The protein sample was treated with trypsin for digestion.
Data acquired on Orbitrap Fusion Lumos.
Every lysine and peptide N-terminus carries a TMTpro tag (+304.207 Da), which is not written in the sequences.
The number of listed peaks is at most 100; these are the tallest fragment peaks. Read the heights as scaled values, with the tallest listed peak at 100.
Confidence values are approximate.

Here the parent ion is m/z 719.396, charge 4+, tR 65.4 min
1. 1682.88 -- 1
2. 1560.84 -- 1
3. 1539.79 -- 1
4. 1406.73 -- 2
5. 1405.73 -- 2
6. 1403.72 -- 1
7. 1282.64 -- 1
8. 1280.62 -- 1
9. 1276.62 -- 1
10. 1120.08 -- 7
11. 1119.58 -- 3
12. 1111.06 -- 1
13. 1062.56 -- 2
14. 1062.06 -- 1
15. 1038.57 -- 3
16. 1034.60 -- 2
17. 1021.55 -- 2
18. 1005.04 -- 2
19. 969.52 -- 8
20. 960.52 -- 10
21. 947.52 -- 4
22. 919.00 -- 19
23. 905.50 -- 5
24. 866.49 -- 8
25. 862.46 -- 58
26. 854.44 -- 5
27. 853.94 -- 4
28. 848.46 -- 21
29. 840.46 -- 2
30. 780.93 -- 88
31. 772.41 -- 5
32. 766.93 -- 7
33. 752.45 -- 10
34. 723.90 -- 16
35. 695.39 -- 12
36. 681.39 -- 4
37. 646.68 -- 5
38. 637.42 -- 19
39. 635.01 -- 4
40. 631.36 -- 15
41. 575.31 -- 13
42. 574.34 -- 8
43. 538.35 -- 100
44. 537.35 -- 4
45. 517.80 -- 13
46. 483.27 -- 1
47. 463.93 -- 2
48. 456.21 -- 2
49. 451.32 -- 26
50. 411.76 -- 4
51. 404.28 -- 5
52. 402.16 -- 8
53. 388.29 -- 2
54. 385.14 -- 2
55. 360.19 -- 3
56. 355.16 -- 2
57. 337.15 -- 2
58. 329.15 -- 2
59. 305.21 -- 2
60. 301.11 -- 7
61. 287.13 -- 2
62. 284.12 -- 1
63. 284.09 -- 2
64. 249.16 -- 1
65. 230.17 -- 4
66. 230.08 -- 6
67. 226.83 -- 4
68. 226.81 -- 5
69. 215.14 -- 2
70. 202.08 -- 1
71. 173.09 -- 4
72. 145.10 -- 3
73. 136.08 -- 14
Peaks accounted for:
y1+: 451.32
y2+: 538.35
y3+: 637.42
y4+: 752.45
y5+: 866.49
y7+: 1038.57
b1+: 404.28
b4++: 411.76
b6+: 1034.60
b6++: 517.80
b7++: 574.34
b8++: 631.36
b9++: 695.39
b10++: 723.90
b11+: 1560.84
b11++: 780.93
b12++: 862.46
b13++: 919.00
b14++: 969.52
b15++: 1005.04
b16++: 1062.06
b17++: 1119.58
y7-NH3+: 1021.55
b11-NH3++: 772.41
b12-NH3++: 853.94
b14-H2O++: 960.52
b17-NH3++: 1111.06
TA-CO internal: 145.10
TA internal: 173.09
ND-CO internal: 202.08
LT internal: 215.14
ND internal: 230.08
TAN internal: 287.13
AND internal: 301.11
NDV internal: 329.15
TAND internal: 402.16
Imm-Y: 136.08
intact tag: 305.21
b12-NH3++ isotope: 854.44
b16++ isotope: 1062.56
b17++ isotope: 1120.08
Possible identities: {"VVYRPDINQGNYLTANDVSK": 0.99}
Modified residues: only the fixed ones
Calculated mass: 2873.5533 Da
Matched intensity: 81%
Bond coverage: 16 of 19
Observed mass: 2873.555 Da
Residues whose order the peaks leave open: V2-R4, P5-D6